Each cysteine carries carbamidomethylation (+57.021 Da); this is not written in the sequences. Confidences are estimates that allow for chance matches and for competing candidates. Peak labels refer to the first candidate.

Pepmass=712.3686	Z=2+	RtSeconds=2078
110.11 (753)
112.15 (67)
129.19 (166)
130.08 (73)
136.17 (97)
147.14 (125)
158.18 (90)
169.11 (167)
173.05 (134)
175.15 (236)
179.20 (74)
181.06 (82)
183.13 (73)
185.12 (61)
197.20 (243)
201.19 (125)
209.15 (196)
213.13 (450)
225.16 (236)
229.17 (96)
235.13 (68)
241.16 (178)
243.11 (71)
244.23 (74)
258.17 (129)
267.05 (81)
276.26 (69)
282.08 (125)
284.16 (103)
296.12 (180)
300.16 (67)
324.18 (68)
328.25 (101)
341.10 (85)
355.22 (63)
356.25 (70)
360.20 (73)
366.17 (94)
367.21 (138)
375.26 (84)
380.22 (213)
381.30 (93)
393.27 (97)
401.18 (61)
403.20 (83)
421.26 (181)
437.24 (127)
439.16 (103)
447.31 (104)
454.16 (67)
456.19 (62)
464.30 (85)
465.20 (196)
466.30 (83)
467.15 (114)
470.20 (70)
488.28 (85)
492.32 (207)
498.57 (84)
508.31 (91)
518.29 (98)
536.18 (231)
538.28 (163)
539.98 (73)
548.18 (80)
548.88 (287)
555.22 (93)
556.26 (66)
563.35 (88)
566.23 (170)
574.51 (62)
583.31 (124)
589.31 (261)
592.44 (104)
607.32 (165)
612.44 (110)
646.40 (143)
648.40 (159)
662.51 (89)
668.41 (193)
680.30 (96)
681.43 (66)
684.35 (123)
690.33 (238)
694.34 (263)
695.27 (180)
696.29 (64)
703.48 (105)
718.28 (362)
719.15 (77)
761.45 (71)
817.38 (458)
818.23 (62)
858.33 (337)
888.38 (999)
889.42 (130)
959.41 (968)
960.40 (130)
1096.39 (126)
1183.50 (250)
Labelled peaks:
175.15: y1 +R
360.20: y3 +QG
488.28: y4 +Q
589.31: y5 +T
718.28: y6 +E
817.38: y7 +V
888.38: y8 +A
959.41: y9 +A
1096.39: y10 +H
548.88: y10^2+
1183.50: y11 +S
592.44: y11^2+
241.16: b2 +(+26)-TL
328.25: b3 +S
465.20: b4 +H
536.18: b5 +A
607.32: b6 +A
470.20: y4-H2O
518.29: b5-H2O
213.13: a2
300.16: a3
437.24: a4
508.31: a5
703.48: p-H2O^2+
110.11: Imm-H
466.30: b4 isotope
719.15: y6 isotope
818.23: y7 isotope
889.42: y8 isotope
960.40: y9 isotope
Peptide call: (+26)-TLSHAAVETQQGR [85%]
Modifications: an acetaldehyde adduct on the N-terminus; Matched intensity: 47%; Bonds covered: 10 of 12; Species: Salmonella phage; Measured neutral mass: 1422.723 Da

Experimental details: The specimen is from Salmonella phage SPN3US. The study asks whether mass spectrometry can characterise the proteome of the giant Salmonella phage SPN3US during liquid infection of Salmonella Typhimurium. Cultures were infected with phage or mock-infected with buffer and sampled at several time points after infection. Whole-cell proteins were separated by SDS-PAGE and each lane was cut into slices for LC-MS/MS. The sample: material: cells; medium: M9CA medium with glucose. Enzyme used for proteolysis: trypsin. Instrument used: Orbitrap Fusion Lumos. Fragment masses are of low resolution, good to about 0.5 m/z.